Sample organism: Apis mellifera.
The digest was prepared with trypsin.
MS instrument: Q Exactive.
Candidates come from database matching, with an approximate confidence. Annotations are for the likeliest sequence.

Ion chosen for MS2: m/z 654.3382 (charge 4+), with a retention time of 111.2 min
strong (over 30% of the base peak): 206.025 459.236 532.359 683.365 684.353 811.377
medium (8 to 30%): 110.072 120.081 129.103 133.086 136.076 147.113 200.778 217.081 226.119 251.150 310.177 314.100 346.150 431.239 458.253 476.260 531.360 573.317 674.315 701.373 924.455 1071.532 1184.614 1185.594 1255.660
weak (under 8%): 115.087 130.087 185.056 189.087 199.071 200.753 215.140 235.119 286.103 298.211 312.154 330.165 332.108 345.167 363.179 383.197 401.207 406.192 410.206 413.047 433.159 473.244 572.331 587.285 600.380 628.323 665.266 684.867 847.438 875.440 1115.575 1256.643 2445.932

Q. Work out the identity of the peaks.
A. [(147.113, "y_1"), (310.177, "y_2"), (473.244, "y_3"), (587.285, "y_4"), (674.315, "y_5"), (811.377, "y_6"), (406.192, "y_6(2+)"), (924.455, "y_7"), (1071.532, "y_8"), (1184.614, "y_9"), (1255.660, "y_10"), (628.323, "y_10(2+)"), (684.867, "y_11(2+)"), (226.119, "b_2"), (363.179, "b_3"), (476.260, "b_4"), (573.317, "b_5"), (701.373, "b_6"), (458.253, "b_8(2+)"), (129.103, "y_1-H2O"), (130.087, "y_1-NH3"), (345.167, "b_3-H2O"), (346.150, "b_3-NH3"), (459.236, "b_4-NH3"), (683.365, "b_6-H2O"), (684.353, "b_6-NH3"), (189.087, "int. TD-CO"), (199.071, "int. TD-H2O"), (215.140, "int. IT"), (217.081, "int. TD"), (235.119, "int. PH"), (251.150, "int. HL"), (298.211, "int. LAL"), (312.154, "int. ITD-H2O"), (314.100, "int. DSE-H2O"), (330.165, "int. ITD"), (332.108, "int. DSE"), (401.207, "int. SELA"), (433.159, "int. TDSE"), (110.072, "imm. H"), (120.081, "imm. F"), (136.076, "imm. Y")]

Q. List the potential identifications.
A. QPHLPQITDSELALFLHSNYYK [99%]